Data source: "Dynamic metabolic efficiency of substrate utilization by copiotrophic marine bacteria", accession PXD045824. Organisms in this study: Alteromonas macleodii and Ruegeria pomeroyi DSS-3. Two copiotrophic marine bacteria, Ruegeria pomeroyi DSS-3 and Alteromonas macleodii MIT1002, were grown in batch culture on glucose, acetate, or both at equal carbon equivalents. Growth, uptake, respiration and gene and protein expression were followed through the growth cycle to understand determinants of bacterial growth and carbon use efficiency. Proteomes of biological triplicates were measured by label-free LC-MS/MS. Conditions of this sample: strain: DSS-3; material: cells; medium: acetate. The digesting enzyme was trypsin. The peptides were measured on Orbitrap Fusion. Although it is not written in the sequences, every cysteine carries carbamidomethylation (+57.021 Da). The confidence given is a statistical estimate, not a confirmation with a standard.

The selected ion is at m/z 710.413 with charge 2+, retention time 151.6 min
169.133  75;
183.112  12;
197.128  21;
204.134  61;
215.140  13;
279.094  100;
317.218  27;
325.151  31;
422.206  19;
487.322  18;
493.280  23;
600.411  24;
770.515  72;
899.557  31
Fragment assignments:
y2 +GK: 204.134
y3 +L: 317.218
y5 +GL: 487.322
y6 +L: 600.411
y8 +GL: 770.515
y9 +E: 899.557
b3 +(-17.03)-QVN: 325.151
b4 +P: 422.206
a2: 183.112
internal PV-CO: 169.133
internal PV: 197.128
Rank 1: (-17.03)-QVNPVEGLLGLLGK
Confidence: almost certain, 99%
PTMs: cyclisation to pyroglutamate on the N-terminus
Calculated monoisotopic mass: 1418.8133 Da
Explained intensity: 74%
Backbone bonds with an ion: 8 of 13
From protein: Amidohydrolase domain protein (SPOA0316, Q5LKR5)
Species: Ruegeria pomeroyi